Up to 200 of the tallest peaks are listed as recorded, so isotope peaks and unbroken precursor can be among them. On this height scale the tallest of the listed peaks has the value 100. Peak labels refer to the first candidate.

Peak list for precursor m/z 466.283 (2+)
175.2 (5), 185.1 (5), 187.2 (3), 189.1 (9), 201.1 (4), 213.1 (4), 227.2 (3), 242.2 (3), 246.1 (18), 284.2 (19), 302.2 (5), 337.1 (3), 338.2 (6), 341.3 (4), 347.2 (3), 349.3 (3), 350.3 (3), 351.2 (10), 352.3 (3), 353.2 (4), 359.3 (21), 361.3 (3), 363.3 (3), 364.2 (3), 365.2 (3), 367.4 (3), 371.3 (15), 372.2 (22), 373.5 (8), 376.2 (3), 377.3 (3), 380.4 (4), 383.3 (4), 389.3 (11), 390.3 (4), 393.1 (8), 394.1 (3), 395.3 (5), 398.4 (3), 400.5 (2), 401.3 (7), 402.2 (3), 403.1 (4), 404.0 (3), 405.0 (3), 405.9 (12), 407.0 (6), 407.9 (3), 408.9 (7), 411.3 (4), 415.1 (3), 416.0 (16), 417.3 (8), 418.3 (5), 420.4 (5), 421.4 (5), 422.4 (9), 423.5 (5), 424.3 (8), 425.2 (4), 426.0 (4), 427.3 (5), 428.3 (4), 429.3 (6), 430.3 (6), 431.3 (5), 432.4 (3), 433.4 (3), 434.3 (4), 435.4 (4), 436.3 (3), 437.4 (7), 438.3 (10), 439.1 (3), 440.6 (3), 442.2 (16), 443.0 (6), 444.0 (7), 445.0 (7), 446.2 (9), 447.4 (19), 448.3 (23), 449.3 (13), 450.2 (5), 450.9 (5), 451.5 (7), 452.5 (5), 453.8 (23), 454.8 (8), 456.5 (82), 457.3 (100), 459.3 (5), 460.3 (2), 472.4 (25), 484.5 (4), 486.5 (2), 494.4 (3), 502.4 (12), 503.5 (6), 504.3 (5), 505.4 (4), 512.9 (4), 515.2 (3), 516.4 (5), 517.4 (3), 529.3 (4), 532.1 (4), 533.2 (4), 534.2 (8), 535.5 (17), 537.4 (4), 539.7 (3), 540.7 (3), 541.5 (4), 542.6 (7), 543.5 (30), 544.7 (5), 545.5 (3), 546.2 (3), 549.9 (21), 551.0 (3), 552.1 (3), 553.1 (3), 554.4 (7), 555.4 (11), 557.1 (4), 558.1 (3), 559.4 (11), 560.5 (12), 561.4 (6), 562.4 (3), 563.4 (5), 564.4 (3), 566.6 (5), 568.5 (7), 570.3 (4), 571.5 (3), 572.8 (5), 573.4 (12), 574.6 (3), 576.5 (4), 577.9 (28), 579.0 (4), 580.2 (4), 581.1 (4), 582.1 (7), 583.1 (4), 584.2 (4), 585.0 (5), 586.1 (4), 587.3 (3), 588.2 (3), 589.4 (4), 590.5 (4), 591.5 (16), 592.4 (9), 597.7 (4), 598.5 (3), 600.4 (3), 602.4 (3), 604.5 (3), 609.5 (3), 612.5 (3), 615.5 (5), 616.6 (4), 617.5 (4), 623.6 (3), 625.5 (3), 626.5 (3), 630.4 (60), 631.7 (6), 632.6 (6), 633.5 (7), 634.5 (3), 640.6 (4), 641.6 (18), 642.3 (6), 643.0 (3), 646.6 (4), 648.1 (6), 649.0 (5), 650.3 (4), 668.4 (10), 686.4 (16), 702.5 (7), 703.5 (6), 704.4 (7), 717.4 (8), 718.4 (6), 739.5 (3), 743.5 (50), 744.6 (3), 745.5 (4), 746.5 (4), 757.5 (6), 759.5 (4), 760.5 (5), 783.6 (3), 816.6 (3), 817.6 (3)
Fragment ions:
175.2  y1 +R
246.1  y2 +A
359.3  y3 +L
472.4  y4 +L
543.5  y5 +A
630.4  y6 +S
743.5  y7 +I
189.1  b2 +ST
302.2  b3 +I
389.3  b4 +S
573.4  b6 +AL
686.4  b7 +L
757.5  b8 +A
284.2  b3-H2O
371.3  b4-H2O
555.4  b6-H2O
668.4  b7-H2O
372.2  y7(2+) or b4-NH3
457.3  p-H2O(2+)
390.3  b4 M+1
744.6  y7 M+1
Sequence: STISALLAR
Probability: 99%
Other contenders: none
PTMs: none
Calculated monoisotopic mass: 930.5498 Da
Bonds covered: 7 of 8

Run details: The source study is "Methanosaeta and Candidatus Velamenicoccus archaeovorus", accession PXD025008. Recorded for this sample: run type: fraction series; organism: Methanosaeta and Candidatus Velamenicoccus archaeovorus (enrichment culture); material: cells; medium: methanogenic medium with limonene as carbon source; fraction: gel slice 10. The protease here was trypsin. Setup: LTQ Orbitrap Velos, CID. Fragment tolerance: 0.5 m/z.